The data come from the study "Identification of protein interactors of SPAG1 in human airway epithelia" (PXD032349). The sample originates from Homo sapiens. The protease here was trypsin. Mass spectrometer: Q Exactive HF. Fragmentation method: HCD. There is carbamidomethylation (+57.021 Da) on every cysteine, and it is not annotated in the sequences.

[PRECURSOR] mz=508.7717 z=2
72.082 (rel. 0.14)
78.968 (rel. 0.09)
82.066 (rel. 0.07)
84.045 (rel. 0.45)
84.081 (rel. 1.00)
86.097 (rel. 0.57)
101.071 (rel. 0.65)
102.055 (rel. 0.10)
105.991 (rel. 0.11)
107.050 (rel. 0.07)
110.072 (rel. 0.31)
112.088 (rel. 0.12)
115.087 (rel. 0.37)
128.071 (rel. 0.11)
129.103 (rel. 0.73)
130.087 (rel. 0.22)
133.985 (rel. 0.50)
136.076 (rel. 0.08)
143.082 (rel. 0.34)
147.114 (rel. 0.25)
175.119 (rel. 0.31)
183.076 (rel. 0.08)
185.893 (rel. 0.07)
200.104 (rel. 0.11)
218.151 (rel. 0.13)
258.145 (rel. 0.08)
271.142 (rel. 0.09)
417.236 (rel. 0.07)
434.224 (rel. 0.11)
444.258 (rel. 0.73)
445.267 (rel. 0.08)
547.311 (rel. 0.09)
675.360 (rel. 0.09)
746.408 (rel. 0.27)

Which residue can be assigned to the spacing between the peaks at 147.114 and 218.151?
Measured gap 71.037 versus residue mass 71.037: a match to alanine (A).

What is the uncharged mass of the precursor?
Evaluating 2 × (m/z − 1.00728) gives 1015.529 Da.

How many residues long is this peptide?
10 residues.

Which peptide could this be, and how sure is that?
1. AAQAQLSEAK	confident

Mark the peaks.
84.045  Imm-E-H2O
84.081  Imm-K-NH3
86.097  Imm-L/I
101.071  Imm-Q
102.055  Imm-E
115.087  a2
129.103  y1-H2O
130.087  y1-NH3
143.082  b2
147.114  y1
218.151  y2
271.142  b3
434.224  y4
547.311  y5
746.408  y7

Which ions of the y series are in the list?
y1, y2, y4, y5 and y7.

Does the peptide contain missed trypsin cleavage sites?
Zero missed sites.

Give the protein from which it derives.
Intraflagellar transport protein 57 homolog (IFT57, Q9NWB7), residues 320 to 329.